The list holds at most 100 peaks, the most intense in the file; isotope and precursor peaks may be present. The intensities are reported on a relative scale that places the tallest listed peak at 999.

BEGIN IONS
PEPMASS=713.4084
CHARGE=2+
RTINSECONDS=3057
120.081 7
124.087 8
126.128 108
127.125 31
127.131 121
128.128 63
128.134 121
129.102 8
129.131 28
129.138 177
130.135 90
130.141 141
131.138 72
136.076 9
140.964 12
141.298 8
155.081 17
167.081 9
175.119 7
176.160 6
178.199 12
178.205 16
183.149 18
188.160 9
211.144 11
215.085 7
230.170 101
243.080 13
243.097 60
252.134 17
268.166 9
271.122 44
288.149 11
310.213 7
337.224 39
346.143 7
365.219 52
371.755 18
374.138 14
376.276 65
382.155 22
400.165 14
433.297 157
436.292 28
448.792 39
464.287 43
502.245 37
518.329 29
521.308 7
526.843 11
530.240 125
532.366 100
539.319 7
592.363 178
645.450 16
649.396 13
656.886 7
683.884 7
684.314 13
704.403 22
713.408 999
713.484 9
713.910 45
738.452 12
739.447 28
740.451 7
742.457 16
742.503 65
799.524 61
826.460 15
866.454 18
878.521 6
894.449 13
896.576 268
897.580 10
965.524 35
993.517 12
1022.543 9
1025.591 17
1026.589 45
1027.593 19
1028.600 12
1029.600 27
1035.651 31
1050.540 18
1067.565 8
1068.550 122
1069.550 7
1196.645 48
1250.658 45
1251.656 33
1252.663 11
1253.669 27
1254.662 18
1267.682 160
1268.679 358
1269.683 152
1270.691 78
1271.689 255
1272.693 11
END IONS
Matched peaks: {"126.128": "reporter ion", "127.125": "reporter ion", "127.131": "reporter ion", "128.128": "reporter ion", "128.134": "reporter ion", "129.131": "reporter ion", "129.138": "reporter ion", "130.135": "reporter ion", "130.141": "reporter ion", "131.138": "reporter ion", "155.081": "int. PG", "183.149": "int. PL-CO", "211.144": "int. PL", "230.170": "cleaved tag", "243.097": "b2", "252.134": "int. PGP", "268.166": "int. GPL", "288.149": "int. MR", "310.213": "int. PLV", "346.143": "a3", "365.219": "int. PGPL", "371.755": "y5^2+", "374.138": "b3", "376.276": "y1", "433.297": "y2", "448.792": "y7^2+", "464.287": "int. PGPLV", "502.245": "a4", "518.329": "y8-NH3^2+", "521.308": "int. PGPLVG", "526.843": "y8^2+", "530.240": "b4", "532.366": "y3", "592.363": "y9^2+", "645.450": "y4", "656.886": "y10^2+", "684.314": "b6", "704.403": "p-H2O^2+", "713.408": "p^2+", "713.910": "p^2+ 13C", "742.503": "y5", "799.524": "y6", "866.454": "a8", "894.449": "b8", "896.576": "y7", "897.580": "y7 13C", "965.524": "a9", "993.517": "b9", "1022.543": "a10", "1035.651": "y8-NH3", "1050.540": "b10"}
Top hit: (+42.01)-AEMRPGPLVGK(+229.16)
Assignment confidence: secure
Mass error: +0.7 ppm; Share of listed intensity explained: 67%; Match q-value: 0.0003; Protein match: Alpha-tocopherol transfer protein (Ttpa, Q8BWP5); Protein positions: 2-12; Precursor neutral mass: 1424.802 Da

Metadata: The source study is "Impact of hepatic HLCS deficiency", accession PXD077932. The biological material was derived from Mus musculus. The sample: run type: fraction series; material: liver; genotype: Hlcs floxed; time: 24 h fasted; tmt mix: eGFP-injected control and iCre-injected Hlcs liver knockout; fraction: 14. For digestion, trypsin was used. Which instrument and fragmentation? Orbitrap Fusion Lumos and HCD.